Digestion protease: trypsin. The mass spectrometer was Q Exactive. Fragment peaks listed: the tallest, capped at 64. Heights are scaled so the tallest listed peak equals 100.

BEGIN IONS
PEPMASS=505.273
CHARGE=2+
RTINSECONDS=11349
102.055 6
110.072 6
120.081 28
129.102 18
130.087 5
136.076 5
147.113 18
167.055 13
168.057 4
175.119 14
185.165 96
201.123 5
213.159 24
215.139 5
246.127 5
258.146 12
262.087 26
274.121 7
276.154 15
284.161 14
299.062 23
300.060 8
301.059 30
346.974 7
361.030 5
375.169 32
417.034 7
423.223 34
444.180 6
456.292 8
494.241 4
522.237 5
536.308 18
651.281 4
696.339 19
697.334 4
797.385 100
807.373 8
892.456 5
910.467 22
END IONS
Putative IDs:
1. VLTC(cam)LFEK	99%
Modifications: carbamidomethylation on C4; Elemental formula: C46H76N10O13S; Theoretical neutral mass: 1008.5314 Da; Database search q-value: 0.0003; Precursor neutral mass: 1008.531 Da; Stretches of unproven order: none
Peak labels: imm E at 102.055, imm F at 120.081, y1-H2O at 129.102, y1-NH3 at 130.087, y1 at 147.113, a2 at 185.165, b2 at 213.159, internal-LT at 215.139, internal-C(cam)L-CO at 246.127, y2-H2O at 258.146, internal-TC(cam) at 262.087, internal-C(cam)L at 274.121, y2 at 276.154, internal-LTC(cam) at 375.169, y3 at 423.223, internal-TC(cam)LF at 522.237, y4 at 536.308, y5 at 696.339, y6 at 797.385, y7-H2O at 892.456, y7 at 910.467